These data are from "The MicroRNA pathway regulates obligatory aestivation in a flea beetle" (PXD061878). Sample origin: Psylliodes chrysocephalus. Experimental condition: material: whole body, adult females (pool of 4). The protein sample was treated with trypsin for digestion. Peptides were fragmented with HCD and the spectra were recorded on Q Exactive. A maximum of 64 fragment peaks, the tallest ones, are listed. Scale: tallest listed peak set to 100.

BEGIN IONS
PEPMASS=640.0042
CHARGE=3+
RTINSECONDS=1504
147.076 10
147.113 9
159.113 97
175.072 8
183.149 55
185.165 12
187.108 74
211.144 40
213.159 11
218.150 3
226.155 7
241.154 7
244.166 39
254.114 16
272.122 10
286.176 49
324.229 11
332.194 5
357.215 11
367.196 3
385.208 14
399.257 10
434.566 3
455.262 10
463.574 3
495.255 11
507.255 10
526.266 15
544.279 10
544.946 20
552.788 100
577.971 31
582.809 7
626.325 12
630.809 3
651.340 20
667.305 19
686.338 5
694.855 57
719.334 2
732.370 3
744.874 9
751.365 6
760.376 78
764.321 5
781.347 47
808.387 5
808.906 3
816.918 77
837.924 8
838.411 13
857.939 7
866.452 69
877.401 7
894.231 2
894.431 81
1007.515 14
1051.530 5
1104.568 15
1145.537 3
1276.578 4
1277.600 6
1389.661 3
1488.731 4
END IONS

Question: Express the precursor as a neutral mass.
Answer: The expression (m/z − 1.00728) × 3 evaluates to 1916.991 Da.

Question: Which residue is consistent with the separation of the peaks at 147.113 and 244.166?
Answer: The gap is 97.053, which matches proline (P), residue mass 97.053.

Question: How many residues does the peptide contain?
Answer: It has 18 residues.

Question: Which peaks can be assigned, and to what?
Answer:
147.113  y1
159.113  a2
185.165  int VL-CO
187.108  b2
213.159  int VL
226.155  y2-H2O
244.166  y2
286.176  b3
399.257  b4
455.262  y4
526.266  y10++
544.946  y15+++
577.971  y16+++
582.809  y11++
626.325  y6
651.340  y12++
686.338  y13-NH3++
694.855  y13++
732.370  b14++
751.365  y14-H2O++
760.376  y14++
816.918  y15++
837.924  b16++
838.411  y8
857.939  y16-NH3++
866.452  y16++
1051.530  y10

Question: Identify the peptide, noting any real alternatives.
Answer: SVVLMSHLGRPDGNPNPK
P(correct): 99%
Close rivals: none close
Likely co-fragmented peptide: SSPILNGDYNAK/2 at m/z 639.82, with b2 175.072, y2 218.150, b3 272.122, y3 332.194, b4 385.208, y4 495.255, y6 667.305, y7 781.347, y8 894.431, y9 1007.515, y10 1104.568